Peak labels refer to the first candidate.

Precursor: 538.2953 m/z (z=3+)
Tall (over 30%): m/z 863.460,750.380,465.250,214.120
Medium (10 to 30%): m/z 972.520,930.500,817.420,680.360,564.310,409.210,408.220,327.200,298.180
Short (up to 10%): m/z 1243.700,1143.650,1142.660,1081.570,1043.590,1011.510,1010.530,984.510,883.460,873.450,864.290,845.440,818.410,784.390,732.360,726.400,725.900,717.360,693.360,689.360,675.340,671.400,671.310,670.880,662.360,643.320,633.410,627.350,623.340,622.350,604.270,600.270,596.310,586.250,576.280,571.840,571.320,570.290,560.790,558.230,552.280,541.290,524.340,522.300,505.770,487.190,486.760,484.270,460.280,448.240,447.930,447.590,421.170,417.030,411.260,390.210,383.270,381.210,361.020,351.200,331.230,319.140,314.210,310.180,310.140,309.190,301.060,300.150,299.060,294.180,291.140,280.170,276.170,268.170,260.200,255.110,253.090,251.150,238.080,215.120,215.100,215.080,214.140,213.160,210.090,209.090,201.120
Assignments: y2 +IK 260.200; y3 +A 331.230; y4 +E 460.280; y5 +Y 623.340; y6 +G 680.360; y7 +H 817.420; y7^2+ 409.210; y8 +L 930.500; y9 +I 1043.590; y9^2+ 522.300; y10 +V 1142.660; y10^2+ 571.840; y11 +T 1243.700; y11^2+ 622.350; y12^2+ +P 670.880; y12^3+ 447.590; b6 570.290; y3-17 314.210; y6-18 662.360; y13-18^2+ 725.900; y13-17^2+ 726.400; b3-18 255.110; b6-18 552.280; b10-18 972.520; b10-18^2+ 486.760
Shortlist: {"GSQPTVILHGYEAIK": "99%"}
Mods: none
Chemical formula: C73H117N19O22
Calculated mass: 1611.8621 Da
Matched intensity: 19%
Specificity: one end was not made by the enzyme
Residues the ladder does not order: G1-Q3, I14-K15

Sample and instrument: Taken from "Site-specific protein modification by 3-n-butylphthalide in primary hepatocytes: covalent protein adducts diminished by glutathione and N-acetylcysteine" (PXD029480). Organism of origin: Rattus norvegicus. Protease used: trypsin. The spectra were recorded on Q Exactive HF-X.